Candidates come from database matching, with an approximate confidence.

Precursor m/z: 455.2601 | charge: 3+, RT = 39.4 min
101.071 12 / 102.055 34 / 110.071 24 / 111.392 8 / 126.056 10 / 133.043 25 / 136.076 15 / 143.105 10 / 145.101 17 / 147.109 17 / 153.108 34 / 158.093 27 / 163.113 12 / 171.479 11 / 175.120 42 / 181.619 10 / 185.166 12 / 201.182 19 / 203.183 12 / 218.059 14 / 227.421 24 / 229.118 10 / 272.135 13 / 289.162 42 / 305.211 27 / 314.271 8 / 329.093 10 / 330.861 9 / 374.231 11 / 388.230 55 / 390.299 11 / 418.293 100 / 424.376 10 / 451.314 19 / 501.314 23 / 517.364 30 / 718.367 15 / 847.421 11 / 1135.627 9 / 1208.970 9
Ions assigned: {"y1": 175.120, "y3": 289.162, "y4": 388.230, "y5": 501.314, "y7": 718.367, "y8": 847.421, "b1": 418.293, "b2": 517.364, "y1-NH3": 158.093, "y3-NH3": 272.135, "a1": 390.299, "int(GC(+57.02))": 218.059, "int(VE)": 229.118, "imm E": 102.055, "imm C(cam)": 133.043, "whole tag": 305.211}
Leading candidate: (+304.21)-LVEGC(+57.02)LVGGR
Match confidence: 99%
Alternative assignments: none in contention
Modified residues: an iTRAQ 8-plex tag on the N-terminus and carbamidomethylation on C5
Molecular formula: C51[13C]7H102N17[15N]O17S
Calculated monoisotopic mass: 1362.7596 Da
Matched intensity: 59%
Bond coverage: 7 of 9
Precursor neutral mass: 1362.758 Da
Stretches of unproven order: G4-C5

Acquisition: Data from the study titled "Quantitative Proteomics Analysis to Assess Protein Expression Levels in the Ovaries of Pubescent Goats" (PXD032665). Organism of origin: Capra hircus. Conditions of this sample: strain: Anhui white goat; material: ovary; itraq mix: prepubertal and pubertal ovaries. Digestion protease: trypsin. Instrument of acquisition: Q Exactive HF.